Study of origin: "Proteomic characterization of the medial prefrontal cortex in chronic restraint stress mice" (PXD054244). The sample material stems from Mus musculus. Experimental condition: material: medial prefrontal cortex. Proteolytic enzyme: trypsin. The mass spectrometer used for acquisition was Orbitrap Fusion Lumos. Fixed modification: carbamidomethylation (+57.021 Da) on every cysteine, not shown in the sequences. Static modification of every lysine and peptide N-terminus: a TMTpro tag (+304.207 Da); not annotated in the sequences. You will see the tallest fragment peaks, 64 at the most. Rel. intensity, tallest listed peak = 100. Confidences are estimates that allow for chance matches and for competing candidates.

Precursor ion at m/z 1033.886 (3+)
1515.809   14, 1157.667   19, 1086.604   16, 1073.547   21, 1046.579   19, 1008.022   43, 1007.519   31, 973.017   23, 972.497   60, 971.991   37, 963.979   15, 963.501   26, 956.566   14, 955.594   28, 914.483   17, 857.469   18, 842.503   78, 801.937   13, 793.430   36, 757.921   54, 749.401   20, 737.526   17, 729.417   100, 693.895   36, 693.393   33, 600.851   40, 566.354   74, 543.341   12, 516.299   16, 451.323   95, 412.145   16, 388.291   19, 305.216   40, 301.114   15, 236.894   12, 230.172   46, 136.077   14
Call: KGQYDGQEAQNDAMILYDK
Est. probability: 0.99
Modifications: only the fixed ones | Molecular formula: C117[13C]21H218N28[15N]6O43S | Intensity explained: 79%
Fragment ions:
451.323  y1
566.354  y2
729.417  y3
842.503  y4
955.594  y5
1157.667  y7
737.526  b1
543.341  b4++
600.851  b5++
693.393  b7++
757.921  b8++
793.430  b9++
857.469  b10++
914.483  b11++
971.991  b12++
1007.519  b13++
749.401  b8-NH3++
963.501  b12-NH3++
301.114  DGQ internal
136.077  imm(Y)
305.216  cleaved tag
693.895  b7++ isotope
972.497  b12++ isotope
1008.022  b13++ isotope